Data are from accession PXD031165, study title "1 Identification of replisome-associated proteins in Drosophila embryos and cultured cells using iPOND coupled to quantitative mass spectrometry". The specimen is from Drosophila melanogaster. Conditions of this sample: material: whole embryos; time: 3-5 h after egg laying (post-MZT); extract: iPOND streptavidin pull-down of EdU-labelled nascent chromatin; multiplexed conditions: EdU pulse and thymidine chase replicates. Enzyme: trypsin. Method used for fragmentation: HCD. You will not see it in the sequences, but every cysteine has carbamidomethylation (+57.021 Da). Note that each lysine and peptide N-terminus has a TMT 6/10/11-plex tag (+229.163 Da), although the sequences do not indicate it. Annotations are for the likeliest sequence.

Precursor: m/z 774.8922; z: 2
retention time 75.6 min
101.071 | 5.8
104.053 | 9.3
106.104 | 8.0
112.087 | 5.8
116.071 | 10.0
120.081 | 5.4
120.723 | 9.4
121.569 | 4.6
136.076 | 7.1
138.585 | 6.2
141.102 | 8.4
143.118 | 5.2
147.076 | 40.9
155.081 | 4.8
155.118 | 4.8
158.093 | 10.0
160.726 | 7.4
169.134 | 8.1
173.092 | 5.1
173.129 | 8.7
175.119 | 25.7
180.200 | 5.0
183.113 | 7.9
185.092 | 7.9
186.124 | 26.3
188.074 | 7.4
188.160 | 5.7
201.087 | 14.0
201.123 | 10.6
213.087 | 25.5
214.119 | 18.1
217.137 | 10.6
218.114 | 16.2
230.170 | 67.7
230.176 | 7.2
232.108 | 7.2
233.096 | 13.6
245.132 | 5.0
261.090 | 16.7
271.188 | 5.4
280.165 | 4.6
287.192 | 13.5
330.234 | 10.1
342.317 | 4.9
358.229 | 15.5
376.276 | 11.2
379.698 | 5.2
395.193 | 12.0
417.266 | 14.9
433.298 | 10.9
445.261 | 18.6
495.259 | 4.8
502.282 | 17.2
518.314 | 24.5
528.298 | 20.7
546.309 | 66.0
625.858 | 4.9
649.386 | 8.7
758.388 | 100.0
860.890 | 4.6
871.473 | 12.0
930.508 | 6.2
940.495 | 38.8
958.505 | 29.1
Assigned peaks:
101.071 immonium Q
104.053 immonium M
147.076 y1
173.129 int. LS-CO
183.113 int. LS-H2O
185.092 int. PD-CO
201.087 y2-NH3
201.123 int. LS
213.087 int. PD
217.137 int. IM-CO
218.114 y2
230.170 whole tag
233.096 int. ME-CO
245.132 int. IM
261.090 int. ME
287.192 b1
330.234 a2
358.229 b2
417.266 a3
445.261 b3
518.314 a4
528.298 b4-H2O
546.309 b4
758.388 b6
871.473 b7
930.508 a8
940.495 b8-H2O
958.505 b8
Matches:
1. GASTPDLSIMEAQ, 99%
Modified residues: only the fixed ones
Calculated mass: 1547.7704 Da
Order taken from the database: P5-D6, I9-E11